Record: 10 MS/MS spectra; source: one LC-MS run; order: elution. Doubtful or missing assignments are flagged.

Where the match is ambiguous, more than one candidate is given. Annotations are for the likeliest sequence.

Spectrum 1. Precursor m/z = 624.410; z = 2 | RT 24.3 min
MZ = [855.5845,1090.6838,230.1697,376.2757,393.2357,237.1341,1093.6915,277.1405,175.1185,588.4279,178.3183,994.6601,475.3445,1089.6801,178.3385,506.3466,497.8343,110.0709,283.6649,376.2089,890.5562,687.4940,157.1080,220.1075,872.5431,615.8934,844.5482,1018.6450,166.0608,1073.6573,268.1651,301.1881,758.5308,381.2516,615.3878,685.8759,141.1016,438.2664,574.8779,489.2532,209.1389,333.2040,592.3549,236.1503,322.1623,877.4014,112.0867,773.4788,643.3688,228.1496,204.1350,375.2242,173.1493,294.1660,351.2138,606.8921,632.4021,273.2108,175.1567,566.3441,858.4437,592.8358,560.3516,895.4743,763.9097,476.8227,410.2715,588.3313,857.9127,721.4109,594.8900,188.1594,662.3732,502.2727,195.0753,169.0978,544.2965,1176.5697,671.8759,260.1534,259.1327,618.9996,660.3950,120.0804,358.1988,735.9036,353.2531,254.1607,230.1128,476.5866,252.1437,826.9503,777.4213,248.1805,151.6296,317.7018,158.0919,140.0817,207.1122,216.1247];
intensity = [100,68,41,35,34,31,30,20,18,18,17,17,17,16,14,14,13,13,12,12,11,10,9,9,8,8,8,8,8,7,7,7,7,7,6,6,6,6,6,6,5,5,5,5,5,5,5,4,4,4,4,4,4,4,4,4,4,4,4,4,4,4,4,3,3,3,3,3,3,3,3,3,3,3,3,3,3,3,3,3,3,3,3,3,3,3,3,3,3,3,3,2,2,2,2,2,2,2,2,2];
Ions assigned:
110.07,immonium H
112.09,immonium R-17
141.10,int PA-28
169.10,int PA
209.14,a2
230.17,tag ion
237.13,b2
254.16,int RP
268.17,int PAV
294.17,int HR
375.22,b3-18
376.21,b3-17
376.28,y1
381.25,int PAVL
393.24,b3
475.34,y2
497.83,y7-17^2
506.35,y7^2
544.30,b5-17
574.88,y8^2
588.43,y3
615.89,precursor-17^2
632.40,a6
643.37,b6-17
660.40,b6
687.49,y4
758.53,y5
773.48,b7
844.55,a8
855.58,y6
872.54,b8
994.66,y7-17
Match: VHRPAVLVK[TMT6plex] (high, 99%)
Modifications: a TMT 6/10/11-plex tag on K9; Molecular formula: C55[13C]4H103N16[15N]O12; Matched intensity: 51%; Protein: Dihydroorotate dehydrogenase (quinone), mitochondrial (DHODH, Q02127)

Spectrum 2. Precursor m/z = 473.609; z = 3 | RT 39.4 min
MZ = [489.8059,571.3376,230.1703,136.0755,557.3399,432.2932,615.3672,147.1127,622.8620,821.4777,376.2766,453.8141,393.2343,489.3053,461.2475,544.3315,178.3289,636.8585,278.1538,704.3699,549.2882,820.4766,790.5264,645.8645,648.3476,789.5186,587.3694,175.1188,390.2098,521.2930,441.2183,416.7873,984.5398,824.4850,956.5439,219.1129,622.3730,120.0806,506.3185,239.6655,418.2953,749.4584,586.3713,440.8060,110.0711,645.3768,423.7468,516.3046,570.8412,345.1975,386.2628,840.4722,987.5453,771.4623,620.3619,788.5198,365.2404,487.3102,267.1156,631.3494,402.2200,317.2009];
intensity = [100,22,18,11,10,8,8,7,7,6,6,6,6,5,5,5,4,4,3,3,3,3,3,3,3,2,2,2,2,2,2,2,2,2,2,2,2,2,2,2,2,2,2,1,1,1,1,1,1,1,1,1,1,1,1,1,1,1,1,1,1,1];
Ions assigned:
175.12,y1
230.17,tag ion
317.20,b1
390.21,y4
402.22,y9^2
461.25,y5
487.31,b3
544.33,b4
587.37,a5
615.37,b5
704.37,y8
771.46,b7
840.47,b8-18
Match: [TMT6plex]-SLGGAVGSVASGAR with an M+1 precursor (fairly high, 85%); or anything else (very low, 15%)
Modifications: a TMT 6/10/11-plex tag on the N-terminus; Molecular formula: C56[13C]4H105N18[15N]O20; Matched intensity: 16%; Protein: E3 ubiquitin-protein ligase ZNRF2 (ZNRF2, Q8NHG8)

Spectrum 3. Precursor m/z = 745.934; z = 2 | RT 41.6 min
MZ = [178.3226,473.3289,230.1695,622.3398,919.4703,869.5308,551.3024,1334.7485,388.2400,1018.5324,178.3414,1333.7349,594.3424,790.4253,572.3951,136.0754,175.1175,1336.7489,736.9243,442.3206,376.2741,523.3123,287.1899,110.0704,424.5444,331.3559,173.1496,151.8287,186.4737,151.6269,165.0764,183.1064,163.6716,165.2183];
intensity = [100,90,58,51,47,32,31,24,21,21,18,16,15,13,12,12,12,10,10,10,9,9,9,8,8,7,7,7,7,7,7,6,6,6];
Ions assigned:
136.08,immonium Y
230.17,tag ion
287.19,b1
376.27,y1
388.24,b2
473.33,y2
523.31,a3
551.30,b3
572.40,y3
594.34,a4
622.34,b4
736.92,precursor-18^2
790.43,b6
869.53,y6
919.47,b7
1018.53,b8
Match: [TMT6plex]-GTYAPAEVPK[TMT6plex] (high, 99%)
Modifications: a TMT 6/10/11-plex tag on the N-terminus and a TMT 6/10/11-plex tag on K10; Molecular formula: C63[13C]8H113N13[15N]2O19; Matched intensity: 62%

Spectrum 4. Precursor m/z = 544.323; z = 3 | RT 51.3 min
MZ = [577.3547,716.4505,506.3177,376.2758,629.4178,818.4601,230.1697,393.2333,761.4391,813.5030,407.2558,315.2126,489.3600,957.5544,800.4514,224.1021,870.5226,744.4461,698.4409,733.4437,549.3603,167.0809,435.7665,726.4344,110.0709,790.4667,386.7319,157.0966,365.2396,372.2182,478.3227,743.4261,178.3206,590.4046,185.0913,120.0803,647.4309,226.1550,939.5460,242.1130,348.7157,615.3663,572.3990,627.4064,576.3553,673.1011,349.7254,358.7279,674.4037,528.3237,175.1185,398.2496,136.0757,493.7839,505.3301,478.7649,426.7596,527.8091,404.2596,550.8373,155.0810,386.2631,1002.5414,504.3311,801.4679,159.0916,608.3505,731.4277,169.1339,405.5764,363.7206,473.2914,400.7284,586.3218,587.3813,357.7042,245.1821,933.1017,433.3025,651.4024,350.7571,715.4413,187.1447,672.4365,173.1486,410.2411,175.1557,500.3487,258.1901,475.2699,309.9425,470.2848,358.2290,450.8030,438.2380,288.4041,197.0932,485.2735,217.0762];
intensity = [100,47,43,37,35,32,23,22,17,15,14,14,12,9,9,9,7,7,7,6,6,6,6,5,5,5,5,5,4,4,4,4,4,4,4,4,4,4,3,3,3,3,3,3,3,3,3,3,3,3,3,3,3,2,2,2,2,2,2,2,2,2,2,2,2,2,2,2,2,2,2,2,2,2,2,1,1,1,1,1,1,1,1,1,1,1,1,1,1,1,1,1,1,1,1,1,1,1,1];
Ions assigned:
136.08,immonium Y
155.08,int GP
157.10,int PS-28
167.08,int PS-18
185.09,int PS
224.10,int PSG-18
230.17,tag ion
242.11,int PSG
245.18,y2^2
315.21,y4^2
349.73,y5-18^2
358.73,y5^2
365.24,a1
376.28,y1
393.23,b1
398.25,y6-18^2
407.26,y6^2
426.76,y7-18^2
435.77,y7^2
438.24,int PSGT[Dehydrated]L
478.32,a2
489.36,y2
506.32,b2
527.81,y9^2
549.36,a3
572.40,y3
577.35,b3
629.42,y4
674.40,b4
698.44,y5-18
716.45,y5
733.44,a5
743.43,b5-18
761.44,b5
790.47,a6
800.45,b6-18
813.50,y6
818.46,b6
870.52,y7
939.55,y8-18
957.55,y8
1002.54,b8
Match: [TMT6plex]-YLAPSGPSGT[Dehydrated]LK[TMT6plex] (low, 60%); or [TMT6plex]-YLAPSGPS[Dehydrated]GTLK[TMT6plex] (very low, 25%); or anything else (very low, 15%)
Protein: Fascin (FSCN1, Q16658)

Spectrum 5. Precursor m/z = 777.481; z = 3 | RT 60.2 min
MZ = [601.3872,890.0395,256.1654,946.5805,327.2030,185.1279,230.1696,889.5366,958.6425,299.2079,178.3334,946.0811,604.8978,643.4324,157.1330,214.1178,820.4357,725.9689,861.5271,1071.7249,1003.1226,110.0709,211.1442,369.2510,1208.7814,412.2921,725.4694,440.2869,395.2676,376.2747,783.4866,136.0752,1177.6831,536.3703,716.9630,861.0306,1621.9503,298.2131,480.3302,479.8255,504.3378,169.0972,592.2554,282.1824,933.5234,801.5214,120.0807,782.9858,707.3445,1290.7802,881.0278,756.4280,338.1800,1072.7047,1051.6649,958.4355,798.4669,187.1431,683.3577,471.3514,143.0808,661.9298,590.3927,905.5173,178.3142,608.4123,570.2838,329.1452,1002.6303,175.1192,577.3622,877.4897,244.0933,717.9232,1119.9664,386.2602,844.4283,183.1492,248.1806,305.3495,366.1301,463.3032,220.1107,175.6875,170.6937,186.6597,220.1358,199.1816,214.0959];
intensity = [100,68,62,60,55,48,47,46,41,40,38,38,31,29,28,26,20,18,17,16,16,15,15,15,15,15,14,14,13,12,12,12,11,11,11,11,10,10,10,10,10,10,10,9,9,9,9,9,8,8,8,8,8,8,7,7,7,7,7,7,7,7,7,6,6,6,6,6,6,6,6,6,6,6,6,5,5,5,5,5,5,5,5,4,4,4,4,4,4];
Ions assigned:
110.07,immonium H
143.08,int AA
157.13,a2
185.13,b2
214.12,int AAA
230.17,tag ion
244.09,int DQ
256.17,b3
298.21,int AIL
299.21,a4
327.20,b4
329.15,int GGVD
369.25,int AAIL
376.27,y1
412.29,a5
440.29,b5
471.35,int IK[TMT6plex]
479.83,y5^2
480.33,y5^2 M+1
504.34,y3
536.37,y6^2
601.39,y4
604.90,y7^2
608.41,int HIK[TMT6plex]
716.96,y9-17^2
725.47,y9^2
725.97,y9^2 M+1
782.99,y10^2
783.49,y10^2 M+1
861.03,y12^2
861.53,y12^2 M+1
881.03,y13-17^2
889.54,y13^2
890.04,y13^2 M+1
946.08,y14^2
946.58,y14^2 M+1
958.64,y5
1002.63,y15^2
1071.72,y6
1208.78,y7
Match: LAAAILGGVDQIHIK[TMT6plex]PGAK[TMT6plex] (high, 99%)
Modifications: a TMT 6/10/11-plex tag on K15 and a TMT 6/10/11-plex tag on K19; Molecular formula: C101[13C]8H186N26[15N]2O27; Matched intensity: 70%; Protein: rRNA 2'-O-methyltransferase fibrillarin (FBL, P22087)

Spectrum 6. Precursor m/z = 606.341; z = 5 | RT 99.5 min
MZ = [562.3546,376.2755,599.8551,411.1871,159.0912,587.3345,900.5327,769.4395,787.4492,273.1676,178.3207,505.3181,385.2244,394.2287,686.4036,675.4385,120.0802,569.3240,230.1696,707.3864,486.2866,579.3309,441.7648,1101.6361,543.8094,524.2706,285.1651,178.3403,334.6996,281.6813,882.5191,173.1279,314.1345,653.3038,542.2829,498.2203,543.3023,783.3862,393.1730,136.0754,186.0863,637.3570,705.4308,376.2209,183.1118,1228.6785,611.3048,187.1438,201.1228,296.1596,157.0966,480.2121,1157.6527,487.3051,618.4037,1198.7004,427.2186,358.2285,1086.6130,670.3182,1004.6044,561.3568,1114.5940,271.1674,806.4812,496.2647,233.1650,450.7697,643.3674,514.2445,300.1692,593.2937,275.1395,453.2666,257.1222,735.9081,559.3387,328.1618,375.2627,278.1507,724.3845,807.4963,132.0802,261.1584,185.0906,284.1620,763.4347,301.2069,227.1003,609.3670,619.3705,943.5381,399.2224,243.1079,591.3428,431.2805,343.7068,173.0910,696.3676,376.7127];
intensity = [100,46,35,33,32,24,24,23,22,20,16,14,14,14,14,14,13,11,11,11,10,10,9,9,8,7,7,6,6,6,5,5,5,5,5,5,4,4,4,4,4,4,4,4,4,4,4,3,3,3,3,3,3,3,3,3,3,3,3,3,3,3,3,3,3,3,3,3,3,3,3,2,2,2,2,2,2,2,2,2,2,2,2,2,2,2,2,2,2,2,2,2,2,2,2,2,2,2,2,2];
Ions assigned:
157.10,int GV
159.09,immonium W
173.09,int TA
173.13,int TV-28
183.11,int TV-18
185.09,int SP
186.09,int GQ
201.12,int TV
230.17,tag ion
243.11,int NAG
257.12,int AAN
273.17,y2-17^2
278.15,int PPT-18
281.68,y2^2
296.16,int PPT
300.17,int IW
301.21,b1
314.13,int PTD
328.16,int AANA
358.23,b2
376.28,y1
411.19,int PPTD
427.22,int PTDL
486.29,b3
524.27,int PPTDL
559.34,a4
562.35,y2
569.32,b4-18
587.33,b4
591.34,y8-17^2
599.86,y8^2
637.36,int PPTDLI
643.37,y9^2
675.44,y3
686.40,b5
769.44,b6-18
787.45,b6
882.52,b7-18
900.53,b7
1004.60,y6
1086.61,b8
1157.65,b9
1198.70,y8
1228.68,b10
Match: [TMT6plex]-AGQTVTIWAANAGVTASPPTDLIWK[TMT6plex] with an M+1 precursor (high, 99%)
Modifications: a TMT 6/10/11-plex tag on the N-terminus and a TMT 6/10/11-plex tag on K25; Molecular formula: C133[13C]8H222N32[15N]2O39; Matched intensity: 67%; Protein: Lamin-B1 (LMNB1, P20700)

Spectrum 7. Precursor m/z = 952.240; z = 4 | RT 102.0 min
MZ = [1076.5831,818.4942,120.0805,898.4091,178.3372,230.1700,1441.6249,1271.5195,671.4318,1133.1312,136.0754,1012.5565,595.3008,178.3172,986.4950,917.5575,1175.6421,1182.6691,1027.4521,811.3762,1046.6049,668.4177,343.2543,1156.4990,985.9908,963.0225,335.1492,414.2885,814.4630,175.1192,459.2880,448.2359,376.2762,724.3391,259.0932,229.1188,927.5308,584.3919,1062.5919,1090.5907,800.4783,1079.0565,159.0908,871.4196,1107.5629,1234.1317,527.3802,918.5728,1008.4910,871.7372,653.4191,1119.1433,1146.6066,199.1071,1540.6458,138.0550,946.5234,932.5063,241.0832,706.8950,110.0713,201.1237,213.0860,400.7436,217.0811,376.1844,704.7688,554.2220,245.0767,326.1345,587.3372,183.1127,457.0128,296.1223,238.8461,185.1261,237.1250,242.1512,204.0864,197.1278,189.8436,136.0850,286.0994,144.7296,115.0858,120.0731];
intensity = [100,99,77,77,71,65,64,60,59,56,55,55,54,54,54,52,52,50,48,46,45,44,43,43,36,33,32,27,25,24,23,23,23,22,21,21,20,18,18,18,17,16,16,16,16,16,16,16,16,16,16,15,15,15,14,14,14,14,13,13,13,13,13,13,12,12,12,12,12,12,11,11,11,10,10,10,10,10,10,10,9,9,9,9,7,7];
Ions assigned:
120.08,immonium F
136.08,immonium Y
175.12,y1
201.12,int VE-28
217.08,int ES
229.12,int VE
230.17,tag ion
241.08,int EE-18
242.15,int QL
245.08,int DE
259.09,int EE
335.15,y2
343.25,b1
376.18,int FVE
414.29,b2
448.24,y3
527.38,b3
584.39,b4
587.34,int N[Deamidated]NK[TMT6plex]
595.30,y4
653.42,b5-18
671.43,b5
724.34,y5
800.48,b6-18
811.38,y6
818.49,b6
898.41,y7
917.56,b7
963.02,b13^2
1012.56,b14^2
1027.45,y8
1046.60,b8
1076.58,b15^2
1133.13,b16^2
1156.50,y9
1175.64,b9
1182.67,b17^2
1234.13,y19^2
1271.52,y10
1441.62,y12
Match: [TMT6plex]-LALGSFVEEYN[Deamidated]NK[TMT6plex]VQLVGLDEESSEFIC[Carbamidomethyl]R with an M+1 precursor (low, 45%); or [TMT6plex]-LALGSFVEEYNN[Deamidated]K[TMT6plex]VQLVGLDEESSEFIC[Carbamidomethyl]R with an M+1 precursor (low, 45%)
Protein: DDB1- and CUL4-associated factor 7 (DCAF7, P61962)

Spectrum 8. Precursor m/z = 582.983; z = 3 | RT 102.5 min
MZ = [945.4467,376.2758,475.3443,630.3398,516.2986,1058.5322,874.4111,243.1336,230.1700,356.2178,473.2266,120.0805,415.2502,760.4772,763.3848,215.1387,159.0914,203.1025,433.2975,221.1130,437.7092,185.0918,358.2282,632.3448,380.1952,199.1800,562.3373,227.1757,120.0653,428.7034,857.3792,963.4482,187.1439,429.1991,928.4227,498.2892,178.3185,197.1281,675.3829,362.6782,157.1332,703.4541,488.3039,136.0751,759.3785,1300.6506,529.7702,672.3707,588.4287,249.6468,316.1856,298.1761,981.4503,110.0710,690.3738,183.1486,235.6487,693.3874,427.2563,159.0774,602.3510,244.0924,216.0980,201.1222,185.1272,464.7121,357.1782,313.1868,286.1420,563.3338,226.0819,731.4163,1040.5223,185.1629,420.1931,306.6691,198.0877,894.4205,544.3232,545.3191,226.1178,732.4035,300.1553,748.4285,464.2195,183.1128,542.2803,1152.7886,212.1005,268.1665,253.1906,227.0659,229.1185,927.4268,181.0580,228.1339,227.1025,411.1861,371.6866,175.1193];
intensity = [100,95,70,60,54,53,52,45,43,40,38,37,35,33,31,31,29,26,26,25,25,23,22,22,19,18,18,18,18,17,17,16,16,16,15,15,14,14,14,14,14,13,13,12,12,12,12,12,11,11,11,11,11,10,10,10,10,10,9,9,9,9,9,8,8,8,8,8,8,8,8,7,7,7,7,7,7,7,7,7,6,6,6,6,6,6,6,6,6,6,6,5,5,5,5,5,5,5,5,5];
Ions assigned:
120.07,y1
203.10,y2-18
221.11,y2
230.17,tag ion
300.16,int DAL
316.19,y3-18
356.22,int LIE
358.23,b2
415.25,b3
427.26,int ALIE
429.20,int EDAL
488.30,a4
498.29,b4-18
516.30,b4
630.34,b5
759.38,b6
857.38,b7-17
874.41,b7
928.42,b8-17
945.45,b8
1040.52,b9-18
1058.53,b9
1300.65,b11
Match: [TMT6plex]-GAGTNEDALIEILTT (high, 99%)
Modifications: a TMT 6/10/11-plex tag on the N-terminus; Molecular formula: C72[13C]4H128N17[15N]O28; Matched intensity: 38%; Protein: Annexin A3 (ANXA3, P12429)

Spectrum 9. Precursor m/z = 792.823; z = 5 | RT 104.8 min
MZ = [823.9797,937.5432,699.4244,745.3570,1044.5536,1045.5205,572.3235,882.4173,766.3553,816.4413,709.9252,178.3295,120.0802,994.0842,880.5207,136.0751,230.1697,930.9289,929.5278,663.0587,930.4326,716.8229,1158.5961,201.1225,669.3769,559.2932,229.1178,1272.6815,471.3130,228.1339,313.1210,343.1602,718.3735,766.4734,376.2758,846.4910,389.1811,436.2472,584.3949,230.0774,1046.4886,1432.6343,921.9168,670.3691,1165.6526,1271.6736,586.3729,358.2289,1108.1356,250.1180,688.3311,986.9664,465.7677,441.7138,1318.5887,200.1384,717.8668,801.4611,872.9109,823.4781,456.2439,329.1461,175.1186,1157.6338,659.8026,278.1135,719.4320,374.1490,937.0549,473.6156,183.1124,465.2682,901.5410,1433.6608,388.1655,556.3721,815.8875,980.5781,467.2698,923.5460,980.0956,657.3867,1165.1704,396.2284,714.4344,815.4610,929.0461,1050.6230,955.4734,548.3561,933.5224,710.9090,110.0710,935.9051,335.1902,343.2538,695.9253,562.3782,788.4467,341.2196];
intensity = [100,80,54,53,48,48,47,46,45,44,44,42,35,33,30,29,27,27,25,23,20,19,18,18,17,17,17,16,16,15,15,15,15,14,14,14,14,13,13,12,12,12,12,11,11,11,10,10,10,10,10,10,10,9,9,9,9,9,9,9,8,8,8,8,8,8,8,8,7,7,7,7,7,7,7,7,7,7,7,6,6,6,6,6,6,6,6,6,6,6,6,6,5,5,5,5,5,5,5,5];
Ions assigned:
110.07,immonium H
120.08,immonium F
136.08,immonium Y
175.12,y1
200.14,int IN-28
201.12,int LD-28
228.13,int IN
229.12,int LD
230.08,int DN
230.17,tag ion
329.15,int DNV
341.22,int INL
343.16,int DIN
358.23,b1
374.15,int VNC[Carbamidomethyl]
388.17,int NC[Carbamidomethyl]L
441.71,y8^2
456.24,int LDIN
471.31,b2
559.29,y5
584.39,b3
586.37,int K[TMT6plex]LD
659.80,y11^2
688.33,y6
699.42,b4
709.93,b8^2
714.43,int QK[TMT6plex]LD
716.82,y12^2
745.36,y7
766.36,y13^2
766.47,b9^2
815.46,b10-17^2
815.89,y14^2
823.98,b10^2
846.49,b5
872.91,y15^2
880.52,b11^2
882.42,y8
921.92,y16-17^2
930.43,y16^2
930.93,y16^2 M+1
933.52,b6
937.54,b12^2
986.97,y17^2
994.08,b13^2
1044.55,b7-17
1050.62,b14^2
1108.14,b15^2
1165.17,b16^2
1318.59,y11
1432.63,y12
Match: [TMT6plex]-QLLDFSQK[TMT6plex]LDINLLDNVVNC[Carbamidomethyl]LYHGEGAQQR with an M+1 precursor (high, 99%)
Modifications: a TMT 6/10/11-plex tag on the N-terminus, a TMT 6/10/11-plex tag on K8 and carbamidomethylation on C20; Molecular formula: C168[13C]8H282N46[15N]2O53S; Matched intensity: 63%; Protein: Exportin-1 (XPO1, O14980)

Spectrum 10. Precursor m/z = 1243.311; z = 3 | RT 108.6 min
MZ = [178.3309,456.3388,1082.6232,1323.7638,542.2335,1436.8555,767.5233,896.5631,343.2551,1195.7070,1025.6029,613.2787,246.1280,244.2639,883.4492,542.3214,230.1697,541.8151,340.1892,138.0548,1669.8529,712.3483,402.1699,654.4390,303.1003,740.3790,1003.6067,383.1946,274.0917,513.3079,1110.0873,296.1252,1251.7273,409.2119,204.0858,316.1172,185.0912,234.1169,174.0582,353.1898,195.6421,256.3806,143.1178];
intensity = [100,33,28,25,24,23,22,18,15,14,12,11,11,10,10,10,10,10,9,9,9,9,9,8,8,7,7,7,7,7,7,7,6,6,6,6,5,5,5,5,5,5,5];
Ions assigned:
230.17,tag ion
296.13,y2
340.19,int PLE
343.26,b1
383.19,int PSPT
409.21,y3
456.34,b2
613.28,int PLESDA
654.44,b4
767.52,b5
896.56,b6
1025.60,b7
1082.62,b8
1195.71,b9
1323.76,b10
1436.86,b11
Match: [TMT6plex]-IIPTLEEGLQLPSPTATSQLPLESDAVEC[Carbamidomethyl]LNY (fairly high, 90%)
Modifications: a TMT 6/10/11-plex tag on the N-terminus and carbamidomethylation on C29; Molecular formula: C162[13C]4H268N37[15N]O56S; Matched intensity: 45%; Protein: Heterogeneous nuclear ribonucleoprotein K (HNRNPK, P61978)

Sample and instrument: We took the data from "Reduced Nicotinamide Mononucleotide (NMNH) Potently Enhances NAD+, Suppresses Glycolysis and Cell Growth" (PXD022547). The sample was obtained from Homo sapiens. Proteolysis was carried out with trypsin. Instrument: Orbitrap Fusion Lumos; fragmentation: HCD.